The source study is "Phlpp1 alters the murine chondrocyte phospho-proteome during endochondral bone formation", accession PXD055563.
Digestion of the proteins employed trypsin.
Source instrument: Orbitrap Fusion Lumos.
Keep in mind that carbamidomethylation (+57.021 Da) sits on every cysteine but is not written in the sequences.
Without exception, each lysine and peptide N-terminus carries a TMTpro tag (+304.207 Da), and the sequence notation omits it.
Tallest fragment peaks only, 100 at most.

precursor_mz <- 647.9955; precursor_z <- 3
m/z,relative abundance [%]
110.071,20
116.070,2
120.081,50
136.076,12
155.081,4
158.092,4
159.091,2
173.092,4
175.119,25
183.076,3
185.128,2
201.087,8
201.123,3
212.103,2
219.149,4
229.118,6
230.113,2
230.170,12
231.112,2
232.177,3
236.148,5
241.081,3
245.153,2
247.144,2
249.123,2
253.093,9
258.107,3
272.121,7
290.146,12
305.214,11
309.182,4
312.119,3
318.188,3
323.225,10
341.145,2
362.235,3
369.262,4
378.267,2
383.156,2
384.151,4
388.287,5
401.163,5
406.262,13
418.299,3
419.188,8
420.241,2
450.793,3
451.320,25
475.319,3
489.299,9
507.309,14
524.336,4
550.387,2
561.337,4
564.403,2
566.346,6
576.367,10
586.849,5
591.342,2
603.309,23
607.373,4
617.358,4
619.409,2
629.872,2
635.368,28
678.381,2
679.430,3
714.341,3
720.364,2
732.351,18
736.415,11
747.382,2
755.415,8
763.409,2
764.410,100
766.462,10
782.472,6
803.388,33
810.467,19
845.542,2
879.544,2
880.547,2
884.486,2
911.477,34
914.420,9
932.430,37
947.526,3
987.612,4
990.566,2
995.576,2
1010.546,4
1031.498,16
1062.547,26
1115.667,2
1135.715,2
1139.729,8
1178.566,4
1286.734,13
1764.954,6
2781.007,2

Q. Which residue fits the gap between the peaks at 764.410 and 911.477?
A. Observed 147.067, residue mass 147.068, matched to phenylalanine (F).

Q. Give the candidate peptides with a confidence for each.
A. TTQEFVEAEAIEDR
Match confidence: 99%
Close rivals: none found

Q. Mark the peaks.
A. 175.12 = y1; 290.15 = y2; 419.19 = y3; 603.31 = y5; 732.35 = y6; 803.39 = y7; 932.43 = y8; 1031.50 = y9; 1178.57 = y10; 406.26 = b1; 507.31 = b2; 635.37 = b3; 764.41 = b4; 911.48 = b5; 1010.55 = b6; 158.09 = y1-NH3; 714.34 = y6-H2O; 914.42 = y8-H2O; 489.30 = b2-H2O; 617.36 = b3-H2O; 747.38 = b4-NH3; 378.27 = a1; 607.37 = a3; 736.42 = a4; 173.09 = EA-CO internal; 183.08 = EA-H2O internal; 185.13 = AI internal; 201.09 = EA internal; 201.12 = VE-CO internal; 212.10 = TQ-H2O internal; 219.15 = FV-CO internal; 229.12 = VE internal; 230.11 = TQ internal; 247.14 = FV internal; 258.11 = QE internal; 401.16 = EAEA internal; 120.08 = immonium F; 305.21 = tag ion